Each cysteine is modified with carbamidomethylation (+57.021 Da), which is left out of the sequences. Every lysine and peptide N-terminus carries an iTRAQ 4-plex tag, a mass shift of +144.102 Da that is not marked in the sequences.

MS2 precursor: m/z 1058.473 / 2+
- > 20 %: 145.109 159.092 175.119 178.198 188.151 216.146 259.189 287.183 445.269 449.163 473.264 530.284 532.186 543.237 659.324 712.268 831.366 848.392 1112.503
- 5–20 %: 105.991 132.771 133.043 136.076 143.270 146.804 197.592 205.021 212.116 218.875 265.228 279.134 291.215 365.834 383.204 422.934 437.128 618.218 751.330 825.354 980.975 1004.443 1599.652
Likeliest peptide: AAWGEETDYTPVWCMR, almost certain
Modified residues: only the fixed ones
Monoisotopic mass: 2114.9312 Da
Intensity explained: 70%
Bond coverage: 9 of 15
Protein match: Uroporphyrinogen decarboxylase (Urod, P70697)
Organism: Mus musculus
Precursor neutral mass: 2114.931 Da
Order not shown by the fragments: E6-D8, Y9-T10, V12-M15
Peak annotations:
175.119 → y1
751.330 → y5
848.392 → y6
1112.503 → y8
216.146 → b1
287.183 → b2
473.264 → b3
530.284 → b4
659.324 → b5
1004.443 → b8
449.163 → y3-NH3
831.366 → y6-NH3
188.151 → a1
259.189 → a2
445.269 → a3
543.237 → int. PVWC
133.043 → imm. C(cam)
136.076 → imm. Y
159.092 → imm. W
145.109 → tag ion

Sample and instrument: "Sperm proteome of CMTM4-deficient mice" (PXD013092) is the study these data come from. This one is from Mus musculus. Recorded for this sample: material: sperm; itraq mix: Cmtm4 knockout and wild type. Digestion protease: trypsin. Note that the instrument was Q Exactive.